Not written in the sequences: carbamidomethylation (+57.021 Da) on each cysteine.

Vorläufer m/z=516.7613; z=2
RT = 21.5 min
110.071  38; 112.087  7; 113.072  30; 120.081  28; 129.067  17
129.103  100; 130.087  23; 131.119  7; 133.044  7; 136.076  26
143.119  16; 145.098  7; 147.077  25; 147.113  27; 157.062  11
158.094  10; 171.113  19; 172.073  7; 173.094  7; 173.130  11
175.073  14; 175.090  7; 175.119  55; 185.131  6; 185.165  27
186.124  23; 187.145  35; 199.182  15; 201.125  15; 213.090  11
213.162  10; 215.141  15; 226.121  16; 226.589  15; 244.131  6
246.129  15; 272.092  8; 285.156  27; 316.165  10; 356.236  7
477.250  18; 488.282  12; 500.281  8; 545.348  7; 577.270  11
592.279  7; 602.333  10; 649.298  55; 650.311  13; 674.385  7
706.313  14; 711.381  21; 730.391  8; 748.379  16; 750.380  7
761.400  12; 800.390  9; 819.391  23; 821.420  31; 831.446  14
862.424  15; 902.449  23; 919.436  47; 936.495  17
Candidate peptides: {"IGNVGDCGLK": 0.99}
Mods: only the fixed ones
Molecular formula: C42H73N13O15S
Calculated mass: 1031.5070 Da
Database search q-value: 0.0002
Measured neutral mass: 1031.508 Da
Ions assigned: y1-18 at 129.103, y1-17 at 130.087, imm. C(cam) at 133.044, a2 at 143.119, y1 at 147.113, b2 at 171.113, b3 at 285.156, y4 at 477.250, y5 at 592.279, y6 at 649.298, y7 at 748.379, y8 at 862.424, y9 at 919.436

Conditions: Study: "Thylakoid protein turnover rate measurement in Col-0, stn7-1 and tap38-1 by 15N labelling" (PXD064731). Source organism: Arabidopsis thaliana. Sample conditions: strain: Col-0; genotype: wild type; treatment: 15N metabolic labelling. Proteolysis was carried out with trypsin. Run on Orbitrap Exploris 240, fragmented with HCD.